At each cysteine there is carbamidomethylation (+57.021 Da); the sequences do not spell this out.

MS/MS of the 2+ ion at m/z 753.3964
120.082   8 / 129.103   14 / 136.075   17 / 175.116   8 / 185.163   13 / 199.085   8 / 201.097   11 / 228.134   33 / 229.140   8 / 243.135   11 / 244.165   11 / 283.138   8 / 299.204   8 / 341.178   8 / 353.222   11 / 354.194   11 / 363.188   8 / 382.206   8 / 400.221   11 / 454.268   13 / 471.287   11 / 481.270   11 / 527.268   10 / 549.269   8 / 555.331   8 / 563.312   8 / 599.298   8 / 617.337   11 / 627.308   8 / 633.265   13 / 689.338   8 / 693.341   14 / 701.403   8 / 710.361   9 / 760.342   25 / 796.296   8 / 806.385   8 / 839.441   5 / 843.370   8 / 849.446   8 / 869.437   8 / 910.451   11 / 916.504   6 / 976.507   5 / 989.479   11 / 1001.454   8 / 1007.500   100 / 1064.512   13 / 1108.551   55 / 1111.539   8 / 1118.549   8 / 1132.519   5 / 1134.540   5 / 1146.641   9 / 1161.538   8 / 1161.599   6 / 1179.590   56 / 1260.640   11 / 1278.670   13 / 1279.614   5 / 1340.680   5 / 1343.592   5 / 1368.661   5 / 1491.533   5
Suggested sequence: GGLVATPAEFSIDTK
Assignment confidence: 99%
Alternatives: none found
Mods: none | Elemental formula: C67H108N16O23 | Error: +0.6 ppm | Matched intensity: 45% | Cleavages seen: 8 of 14 | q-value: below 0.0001 | Residues the ladder does not order: G1-L3, A8-E9, S11-I12, D13-K15
Fragment annotation: 363.188 (y3), 563.312 (y5), 710.361 (y6), 910.451 (y8), 1007.500 (y9), 1108.551 (y10), 1179.590 (y11), 1278.670 (y12), 228.134 (b3), 129.103 (y1-H2O), 693.341 (y6-NH3), 989.479 (y9-H2O), 1260.640 (y12-H2O), 481.270 (b6-H2O), 120.082 (imm. F)

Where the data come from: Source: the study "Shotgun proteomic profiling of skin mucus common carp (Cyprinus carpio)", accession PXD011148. Derived from Cyprinus carpio. Sample details: material: skin mucus; treatment: Ichthyophthirius multifiliis exposure by cohabitation; time: 1 day post-exposure; group: exposed 1 day. Protease used: trypsin. The instrument used was TripleTOF 5600.